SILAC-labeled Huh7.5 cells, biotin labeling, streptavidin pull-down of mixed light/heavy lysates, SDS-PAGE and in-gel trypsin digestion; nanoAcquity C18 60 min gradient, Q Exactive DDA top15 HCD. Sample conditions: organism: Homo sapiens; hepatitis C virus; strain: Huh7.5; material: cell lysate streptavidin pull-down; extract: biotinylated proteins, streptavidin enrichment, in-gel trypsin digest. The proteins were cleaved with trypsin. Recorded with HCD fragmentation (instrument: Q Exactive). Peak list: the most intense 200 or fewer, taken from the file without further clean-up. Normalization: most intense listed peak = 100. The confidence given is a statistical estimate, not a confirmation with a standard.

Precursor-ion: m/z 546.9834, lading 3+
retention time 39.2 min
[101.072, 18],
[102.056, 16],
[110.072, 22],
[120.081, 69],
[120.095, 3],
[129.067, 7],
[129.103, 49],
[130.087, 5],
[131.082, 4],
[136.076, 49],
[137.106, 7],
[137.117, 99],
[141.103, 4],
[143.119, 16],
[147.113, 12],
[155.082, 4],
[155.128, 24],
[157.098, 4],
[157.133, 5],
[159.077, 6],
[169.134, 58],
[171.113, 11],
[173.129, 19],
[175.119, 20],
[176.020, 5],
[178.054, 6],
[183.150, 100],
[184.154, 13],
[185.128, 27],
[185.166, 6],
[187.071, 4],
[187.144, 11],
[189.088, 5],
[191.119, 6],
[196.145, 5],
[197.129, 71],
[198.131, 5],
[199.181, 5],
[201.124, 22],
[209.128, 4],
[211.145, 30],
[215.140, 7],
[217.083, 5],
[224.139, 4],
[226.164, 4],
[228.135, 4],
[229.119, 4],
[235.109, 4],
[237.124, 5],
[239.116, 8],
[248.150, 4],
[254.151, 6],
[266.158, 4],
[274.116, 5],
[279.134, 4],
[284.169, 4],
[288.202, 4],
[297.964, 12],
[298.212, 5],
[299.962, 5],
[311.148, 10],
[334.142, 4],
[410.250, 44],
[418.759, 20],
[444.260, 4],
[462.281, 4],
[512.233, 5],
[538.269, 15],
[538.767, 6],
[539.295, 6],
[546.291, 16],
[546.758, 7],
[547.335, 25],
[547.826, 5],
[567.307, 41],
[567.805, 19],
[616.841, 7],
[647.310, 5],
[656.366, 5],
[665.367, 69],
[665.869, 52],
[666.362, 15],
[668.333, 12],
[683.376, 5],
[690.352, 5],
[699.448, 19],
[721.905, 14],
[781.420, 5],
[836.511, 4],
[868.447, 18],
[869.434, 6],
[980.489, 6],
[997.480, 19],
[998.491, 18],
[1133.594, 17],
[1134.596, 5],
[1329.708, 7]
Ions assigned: 155.128 (y1 +K(+8.01)), 226.164 (y2 +A), 410.250 (y4 +PS), 539.295 (y5 +E), 668.333 (y6 +E), 781.420 (y7 +I), 868.447 (y8 +S), 997.480 (y9 +E), 1133.594 (y10 +K(+8.01)), 567.307 (y10++), 616.841 (y11++ +V), 1329.708 (y12 +P), 665.367 (y12++), 721.905 (y13++ +I), 197.129 (b2 +VP), 137.117 (y1-H2O), 656.366 (y12-H2O++), 169.134 (a2), 462.281 (int PVK(+8.01)E), 102.056 (imm(E)), 198.131 (b2 M+1), 567.805 (y10++ M+1), 665.869 (y12++ M+1), 998.491 (y9 M+1), 1134.596 (y10 M+1)
Candidate peptides:
1. VPIPVK(+8.01)ESIEEPSAK(+8.01), confident, 99%
Modified residues: a heavy SILAC label on K6 and a heavy SILAC label on K15
Chemical formula: C61[13C]12H123N13[15N]4O24
Error: +4.4 ppm
Cleavages seen: 12 of 14
From protein: U5 small nuclear ribonucleoprotein 200 kDa helicase (SNRNP200, O75643)
Precursor neutral mass: 1637.928 Da
Stretches of unproven order: V1-P2, P12-S13